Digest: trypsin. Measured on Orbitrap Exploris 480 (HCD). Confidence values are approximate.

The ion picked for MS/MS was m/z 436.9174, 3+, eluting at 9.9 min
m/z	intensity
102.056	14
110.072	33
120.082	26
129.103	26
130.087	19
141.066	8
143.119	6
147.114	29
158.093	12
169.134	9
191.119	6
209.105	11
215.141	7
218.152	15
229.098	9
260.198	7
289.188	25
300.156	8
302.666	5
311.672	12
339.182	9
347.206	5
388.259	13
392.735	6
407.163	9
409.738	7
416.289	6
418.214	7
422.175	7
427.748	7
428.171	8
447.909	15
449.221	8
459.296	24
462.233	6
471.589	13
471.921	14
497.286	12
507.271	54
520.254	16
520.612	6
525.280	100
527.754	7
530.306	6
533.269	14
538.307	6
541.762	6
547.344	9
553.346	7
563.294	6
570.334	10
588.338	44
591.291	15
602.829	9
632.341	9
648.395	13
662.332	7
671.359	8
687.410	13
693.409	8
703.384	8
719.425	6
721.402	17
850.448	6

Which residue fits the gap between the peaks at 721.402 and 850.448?
Delta = 129.046; match: glutamate (E) (residue mass 129.043).

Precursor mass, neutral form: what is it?
The value is 1307.730 Da, the product of (m/z − 1.00728) and 3.

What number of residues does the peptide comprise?
It has 13 residues.

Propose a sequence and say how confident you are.
EARPAPVEAVAAK (confidence 0.99)

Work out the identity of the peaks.
525.280 -> b5; 507.271 -> b5-H2O; 588.338 -> y6; 147.114 -> y1; 129.103 -> y1-H2O; 289.188 -> y3; 459.296 -> y5; 130.087 -> y1-NH3; 721.402 -> b7; 218.152 -> y2; 102.056 -> a1; 388.259 -> y4; 687.410 -> y7; 311.672 -> b6²⁺; 497.286 -> a5; 570.334 -> y6-H2O; 339.182 -> b3-H2O; 300.156 -> internal VEA; 693.409 -> a7; 392.735 -> y8²⁺; 850.448 -> b8; 302.666 -> b6-H2O²⁺

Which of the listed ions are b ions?
b5, b6, b7 and b8.